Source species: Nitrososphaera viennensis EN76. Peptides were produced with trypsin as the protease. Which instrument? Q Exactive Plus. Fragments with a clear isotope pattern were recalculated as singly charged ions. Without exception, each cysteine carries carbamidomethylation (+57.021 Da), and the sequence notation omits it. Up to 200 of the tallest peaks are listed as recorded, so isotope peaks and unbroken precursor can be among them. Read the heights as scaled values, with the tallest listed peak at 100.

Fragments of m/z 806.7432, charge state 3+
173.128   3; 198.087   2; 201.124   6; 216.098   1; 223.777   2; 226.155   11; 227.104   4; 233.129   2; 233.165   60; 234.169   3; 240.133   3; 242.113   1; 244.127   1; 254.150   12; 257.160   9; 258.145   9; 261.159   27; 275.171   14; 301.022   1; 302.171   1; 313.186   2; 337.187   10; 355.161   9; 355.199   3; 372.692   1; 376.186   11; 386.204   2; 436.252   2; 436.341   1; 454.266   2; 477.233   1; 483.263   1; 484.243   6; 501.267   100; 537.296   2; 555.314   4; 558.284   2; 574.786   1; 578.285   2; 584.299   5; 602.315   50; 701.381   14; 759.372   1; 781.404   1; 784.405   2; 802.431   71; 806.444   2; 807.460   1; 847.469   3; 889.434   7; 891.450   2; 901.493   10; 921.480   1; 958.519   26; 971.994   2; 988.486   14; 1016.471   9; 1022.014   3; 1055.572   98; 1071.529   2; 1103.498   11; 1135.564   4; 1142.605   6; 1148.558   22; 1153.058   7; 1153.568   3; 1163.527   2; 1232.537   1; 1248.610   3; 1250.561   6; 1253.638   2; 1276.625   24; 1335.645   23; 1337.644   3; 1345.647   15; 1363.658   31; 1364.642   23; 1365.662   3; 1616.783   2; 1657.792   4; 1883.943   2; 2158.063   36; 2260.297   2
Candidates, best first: {"IFDTTLRDGEQSPGVTVTPEQK": "firm, 99%"}
Modified residues: none
Formula: C104H168N28O38
Monoisotopic mass: 2417.2074 Da
Bond coverage: 16 of 21
Measured neutral mass: 2417.208 Da
Annotated peaks: {"275.171": "y(2)+", "501.267": "y(4)+", "602.315": "y(5)+", "701.381": "y(6)+", "802.431": "y(7)+", "901.493": "y(8)+", "958.519": "y(9)+", "1055.572": "y(10)+", "1142.605": "y(11)+", "1022.014": "y(19)++", "2158.063": "y(20)+", "1153.058": "y(21)++", "261.159": "b(2)+", "376.186": "b(3)+", "477.233": "b(4)+", "578.285": "b(5)+", "847.469": "b(7)+", "1148.558": "b(10)+", "574.786": "b(10)++", "1276.625": "b(11)+", "1363.658": "b(12)+", "759.372": "b(14)++", "1616.783": "b(15)+", "257.160": "y(2)-H2O+", "258.145": "y(2)-NH3+", "386.204": "y(3)-H2O+", "483.263": "y(4)-H2O+", "484.243": "y(4)-NH3+", "584.299": "y(5)-H2O+", "1253.638": "y(12)-NH3+", "1345.647": "b(12)-H2O+", "233.165": "a(2)+", "1335.645": "a(12)+", "173.128": "VT-CO internal", "198.087": "QS-H2O internal", "201.124": "VT internal", "216.098": "QS internal", "227.104": "PE internal", "242.113": "SPG internal", "254.150": "PGV internal", "302.171": "TVT internal", "355.161": "PEQ internal", "355.199": "PGVT internal", "454.266": "PGVTV internal", "555.314": "PGVTVT internal", "234.169": "a(2)+ isotope", "1153.568": "y(21)++ isotope"}